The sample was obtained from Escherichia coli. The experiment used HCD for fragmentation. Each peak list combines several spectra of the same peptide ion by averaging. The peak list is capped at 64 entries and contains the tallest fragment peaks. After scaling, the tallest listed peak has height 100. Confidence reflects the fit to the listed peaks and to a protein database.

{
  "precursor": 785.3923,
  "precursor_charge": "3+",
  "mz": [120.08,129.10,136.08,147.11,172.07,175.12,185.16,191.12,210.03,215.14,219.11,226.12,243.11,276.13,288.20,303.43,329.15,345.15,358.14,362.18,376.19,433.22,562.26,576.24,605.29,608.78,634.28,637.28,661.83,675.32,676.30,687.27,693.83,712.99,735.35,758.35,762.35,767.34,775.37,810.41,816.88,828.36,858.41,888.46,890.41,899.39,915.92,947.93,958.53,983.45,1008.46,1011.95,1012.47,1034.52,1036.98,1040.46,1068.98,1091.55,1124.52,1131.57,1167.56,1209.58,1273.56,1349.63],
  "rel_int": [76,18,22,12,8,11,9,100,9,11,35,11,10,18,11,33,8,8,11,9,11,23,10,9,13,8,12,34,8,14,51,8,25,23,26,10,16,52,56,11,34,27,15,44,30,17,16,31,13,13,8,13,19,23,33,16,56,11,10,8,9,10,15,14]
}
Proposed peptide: VDNLFDKEYVGSVIVNESNGR
Confidence in the match: fairly confident
Calculated mass: 2353.1550 Da; Bond coverage: 9 of 20
Peak labels: imm. F (120.08), imm. Y (136.08), y(1) (175.12), b(3) (329.15), y(4) (433.22), y(5) (562.26), b(12)-H2O++ (675.32), y(6) (676.30), y(7)-NH3 (758.35), y(7) (775.37), y(8) (888.46), b(9) (1124.52), y(11) (1131.57), b(12)-H2O (1349.63)